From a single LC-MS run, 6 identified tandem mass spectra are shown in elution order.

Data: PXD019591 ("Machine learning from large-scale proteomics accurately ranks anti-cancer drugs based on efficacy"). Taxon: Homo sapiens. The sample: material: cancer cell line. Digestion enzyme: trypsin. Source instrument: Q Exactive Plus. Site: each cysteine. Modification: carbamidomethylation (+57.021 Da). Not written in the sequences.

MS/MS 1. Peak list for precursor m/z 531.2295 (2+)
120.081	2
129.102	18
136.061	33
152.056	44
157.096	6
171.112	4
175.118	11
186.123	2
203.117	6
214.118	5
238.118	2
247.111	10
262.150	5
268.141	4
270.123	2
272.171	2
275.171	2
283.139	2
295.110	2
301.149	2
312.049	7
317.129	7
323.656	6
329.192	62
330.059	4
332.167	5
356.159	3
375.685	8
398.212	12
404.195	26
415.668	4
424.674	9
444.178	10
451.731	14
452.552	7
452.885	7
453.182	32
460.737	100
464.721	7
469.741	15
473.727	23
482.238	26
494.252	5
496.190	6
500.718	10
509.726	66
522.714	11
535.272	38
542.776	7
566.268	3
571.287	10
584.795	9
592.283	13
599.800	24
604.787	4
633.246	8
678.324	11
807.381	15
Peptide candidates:
#1 NVSS(ph)AGHGPR	probable
Mods: phosphorylation on S4 | Elemental formula: C39H65N16O17P | Calculated mass: 1060.4451 Da | Precursor mass error: -0.6 ppm
Ions assigned: y1 (175.118); a2 (186.123); b2 (214.118); y2 (272.171); b3-18 (283.139); b3 (301.149); y3 (329.192); y7-98(2+) (332.167); y8-98(2+) (375.685); y8-18(2+) (415.668); y8(2+) (424.674); precursor-98(2+) (482.238); precursor-17(2+) (522.714)

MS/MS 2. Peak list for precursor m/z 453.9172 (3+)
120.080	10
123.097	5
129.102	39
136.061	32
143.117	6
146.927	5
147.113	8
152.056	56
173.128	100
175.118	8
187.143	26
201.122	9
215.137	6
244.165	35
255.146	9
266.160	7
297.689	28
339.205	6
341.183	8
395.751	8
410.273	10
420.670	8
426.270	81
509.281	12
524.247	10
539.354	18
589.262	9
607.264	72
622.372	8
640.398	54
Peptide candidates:
#1 KHVSGITLLS(ph)PK	confident
Mods: phosphorylation on S10 | Elemental formula: C58H103N16O19P | Calculated mass: 1358.7323 Da | Precursor mass error: -1.9 ppm
Ions assigned: y1-18 (129.102); y1 (147.113); y2 (244.165); b5(2+) (255.146); b2 (266.160); y4-98 (426.270); b5 (509.281); y4 (524.247); y5-98 (539.354); b6 (622.372); y6-98 (640.398)

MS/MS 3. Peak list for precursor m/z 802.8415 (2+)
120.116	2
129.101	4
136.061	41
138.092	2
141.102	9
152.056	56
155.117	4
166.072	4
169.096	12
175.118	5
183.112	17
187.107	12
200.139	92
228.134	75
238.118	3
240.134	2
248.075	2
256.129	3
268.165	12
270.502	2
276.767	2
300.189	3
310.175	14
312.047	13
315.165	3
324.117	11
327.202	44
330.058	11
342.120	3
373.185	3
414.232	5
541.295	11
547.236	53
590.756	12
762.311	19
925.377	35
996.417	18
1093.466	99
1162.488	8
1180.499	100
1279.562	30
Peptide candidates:
#1 NLVSPAYCTQES(ph)R	probable
#2 NLVSPAYCT(ph)QESR	unlikely
The doubt is over which residue is modified.
Mods: phosphorylation on S12 | Elemental formula: C63H102N19O26PS | Calculated mass: 1603.6702 Da | Precursor mass error: -1.1 ppm
Ions assigned for the first candidate: internal PA-28 (141.102); internal PA (169.096); y1 (175.118); internal VS (187.107); a2 (200.139); b2 (228.134); internal SPA-18 (238.118); internal SPA (256.129); internal LVS (300.189); b3-17 (310.175); b3 (327.202); y2 (342.120); y3-98 (373.185); b4 (414.232); y9-98(2+) (547.236); y10-98(2+) (590.756); y6-98 (762.311); y7-98 (925.377); y8-98 (996.417); y9-98 (1093.466); y10-98 (1180.499); y11-98 (1279.562)

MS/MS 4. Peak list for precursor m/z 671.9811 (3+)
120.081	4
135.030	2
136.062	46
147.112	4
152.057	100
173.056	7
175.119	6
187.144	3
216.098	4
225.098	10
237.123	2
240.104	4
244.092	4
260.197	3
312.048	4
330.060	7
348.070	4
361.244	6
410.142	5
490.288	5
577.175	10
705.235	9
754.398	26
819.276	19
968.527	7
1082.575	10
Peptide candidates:
#1 HSS(ph)GQQNLNTITYETLK	probable
#2 HS(ph)SGQQNLNTITYETLK	unlikely
The doubt is over which residue is modified.
Mods: phosphorylation on S3 | Elemental formula: C82H133N24O33P | Calculated mass: 2012.9204 Da | Precursor mass error: +0.5 ppm
Ions assigned for the first candidate: y1 (147.112); b2 (225.098); b5-98(2+) (240.104); y2 (260.197); y3 (361.244); b7(2+) (410.142); y4 (490.288); b5 (577.175); b6 (705.235); y6 (754.398); b7 (819.276); y8 (968.527); y9 (1082.575)

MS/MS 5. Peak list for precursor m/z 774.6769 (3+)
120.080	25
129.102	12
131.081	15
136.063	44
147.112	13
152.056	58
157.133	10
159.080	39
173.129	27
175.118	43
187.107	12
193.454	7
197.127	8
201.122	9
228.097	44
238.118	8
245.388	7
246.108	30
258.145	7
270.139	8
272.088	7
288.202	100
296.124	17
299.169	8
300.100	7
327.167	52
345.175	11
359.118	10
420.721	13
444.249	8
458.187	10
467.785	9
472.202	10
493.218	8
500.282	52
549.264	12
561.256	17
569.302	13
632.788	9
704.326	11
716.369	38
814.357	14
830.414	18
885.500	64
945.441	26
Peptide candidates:
#1 SASVVSSDSISTSADNFS(ph)PDLR	confident
Mods: phosphorylation on S18 | Elemental formula: C92H149N26O42P | Calculated mass: 2321.0060 Da | Precursor mass error: +1.2 ppm
Ions assigned: immonium F (120.080); a2 (131.081); b2 (159.080); internal SI-28 (173.129); y1 (175.118); internal SV (187.107); internal SI (201.122); b3-18 (228.097); b3 (246.108); internal ASV (258.145); y2 (288.202); b4-18 (327.167); b4 (345.175); b5 (444.249); y4 (500.282); y5-98 (569.302); y6-98 (716.369); y6 (814.357); y7-98 (830.414); y8-98 (945.441)

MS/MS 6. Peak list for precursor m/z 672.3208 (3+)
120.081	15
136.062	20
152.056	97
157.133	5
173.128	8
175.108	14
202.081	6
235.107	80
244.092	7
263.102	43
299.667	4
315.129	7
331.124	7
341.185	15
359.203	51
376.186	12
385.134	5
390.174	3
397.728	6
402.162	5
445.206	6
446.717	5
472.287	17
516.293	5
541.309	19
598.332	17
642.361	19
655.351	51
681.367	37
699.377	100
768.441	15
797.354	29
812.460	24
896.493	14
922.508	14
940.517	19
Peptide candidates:
#1 DFLSNEASLGAIGTS(ph)LPSR	probable
#2 DFLSNEASLGAIGT(ph)SLPSR	unlikely
The doubt is over which residue is modified.
Mods: phosphorylation on S15 | Elemental formula: C83H136N23O33P | Calculated mass: 2013.9409 Da | Precursor mass error: -0.1 ppm
Ions assigned for the first candidate: immonium F (120.081); internal SN (202.081); a2 (235.107); internal NE (244.092); b2 (263.102); internal NEA (315.129); internal SNE (331.124); y3 (359.203); b3 (376.186); y7-18(2+) (390.174); internal SNEA (402.162); b4-18 (445.206); y8-18(2+) (446.717); y4 (472.287); y5-98 (541.309); y6-98 (642.361); y7-98 (699.377); y7 (797.354); y8-98 (812.460); y10-98 (940.517)